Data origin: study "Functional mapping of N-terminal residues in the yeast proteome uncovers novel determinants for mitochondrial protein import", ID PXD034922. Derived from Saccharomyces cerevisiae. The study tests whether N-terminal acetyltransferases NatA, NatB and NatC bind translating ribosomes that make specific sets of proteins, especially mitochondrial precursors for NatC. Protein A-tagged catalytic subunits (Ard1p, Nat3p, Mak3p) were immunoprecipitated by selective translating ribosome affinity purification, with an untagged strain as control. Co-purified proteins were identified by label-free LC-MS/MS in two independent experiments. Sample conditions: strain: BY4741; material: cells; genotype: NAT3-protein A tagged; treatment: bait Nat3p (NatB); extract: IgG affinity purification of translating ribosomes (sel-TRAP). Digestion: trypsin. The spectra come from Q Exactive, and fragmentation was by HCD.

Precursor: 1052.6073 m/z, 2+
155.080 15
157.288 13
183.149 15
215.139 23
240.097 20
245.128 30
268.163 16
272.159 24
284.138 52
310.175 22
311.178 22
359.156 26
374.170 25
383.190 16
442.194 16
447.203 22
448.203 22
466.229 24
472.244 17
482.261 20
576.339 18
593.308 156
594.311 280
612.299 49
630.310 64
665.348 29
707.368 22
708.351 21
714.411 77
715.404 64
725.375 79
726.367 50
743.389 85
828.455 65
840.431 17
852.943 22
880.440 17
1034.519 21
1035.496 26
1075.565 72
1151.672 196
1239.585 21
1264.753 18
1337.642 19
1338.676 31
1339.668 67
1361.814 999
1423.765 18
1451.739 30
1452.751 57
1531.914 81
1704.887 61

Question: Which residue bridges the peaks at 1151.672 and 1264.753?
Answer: Here the gap is 113.081, a match for leucine or isoleucine (L/I) with its residue mass of 113.084.

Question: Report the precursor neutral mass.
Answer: First m/z − 1.00728, then × 2: 2103.200 Da.

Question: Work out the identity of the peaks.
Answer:
ion	m/z
y6	714.41
y7 +N	828.46
y10 +PLI	1151.67
y10++	576.34
y11 +L	1264.75
y12 +P	1361.81
y14 +GI	1531.91
b2 +LT	215.14
b4 +EQ	472.24
b6 +TG	630.31
b7 +I	743.39
b8 +P	840.43
b6-H2O	612.30
b7-H2O	725.38
b7-NH3	726.37
internal GIP	268.16
internal TGI	272.16
internal TEQ	359.16

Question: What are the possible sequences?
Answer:
#1 LTEQTGIPLPLINPSELLR (99%)

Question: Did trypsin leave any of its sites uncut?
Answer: Zero missed sites.

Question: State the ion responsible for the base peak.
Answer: mz=1361.814; ion=y12; description=the last 12 residues (PLPLINPSELLR), charge 1+

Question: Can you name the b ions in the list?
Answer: b2, b4, b6, b7 and b8.

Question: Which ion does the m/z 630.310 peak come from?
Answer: Assignment for m/z 630.310: b6, i.e. the first 6 residues (LTEQTG), charge 1+.